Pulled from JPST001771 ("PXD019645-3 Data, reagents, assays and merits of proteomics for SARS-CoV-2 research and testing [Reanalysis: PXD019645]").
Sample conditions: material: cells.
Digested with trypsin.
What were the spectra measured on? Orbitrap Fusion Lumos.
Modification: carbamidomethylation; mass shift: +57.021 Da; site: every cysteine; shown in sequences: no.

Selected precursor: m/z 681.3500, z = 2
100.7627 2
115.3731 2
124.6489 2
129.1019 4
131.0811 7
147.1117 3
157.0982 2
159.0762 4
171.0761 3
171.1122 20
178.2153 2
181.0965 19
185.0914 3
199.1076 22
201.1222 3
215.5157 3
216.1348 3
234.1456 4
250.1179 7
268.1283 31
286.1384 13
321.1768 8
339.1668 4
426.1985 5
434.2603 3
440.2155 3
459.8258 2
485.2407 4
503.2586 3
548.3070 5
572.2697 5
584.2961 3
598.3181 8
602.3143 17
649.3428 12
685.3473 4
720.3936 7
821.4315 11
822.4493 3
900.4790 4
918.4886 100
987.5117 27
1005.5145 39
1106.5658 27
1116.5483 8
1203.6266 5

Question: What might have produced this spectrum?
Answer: SAPTSPTATNISSK
Reliability: 99%

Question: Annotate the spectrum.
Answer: 129.1019 [y1-H2O] | 131.0811 [a2] | 147.1117 [y1] | 157.0982 [int SP-CO] | 159.0762 [b2] | 171.1122 [int PT-CO] | 181.0965 [int PT-H2O] | 185.0914 [int SP] | 199.1076 [int PT] | 201.1222 [int IS] | 216.1348 [y2-H2O] | 234.1456 [y2] | 268.1283 [int PTS-H2O] | 286.1384 [int PTS] | 321.1768 [y3] | 339.1668 [b4-H2O] | 426.1985 [b5-H2O] | 434.2603 [y4] | 503.2586 [y10++] | 548.3070 [y5] | 598.3181 [int PTATNI] | 602.3143 [y12++] | 649.3428 [y6] | 720.3936 [y7] | 821.4315 [y8] | 900.4790 [y9-H2O] | 918.4886 [y9] | 987.5117 [y10-H2O] | 1005.5145 [y10] | 1106.5658 [y11] | 1203.6266 [y12]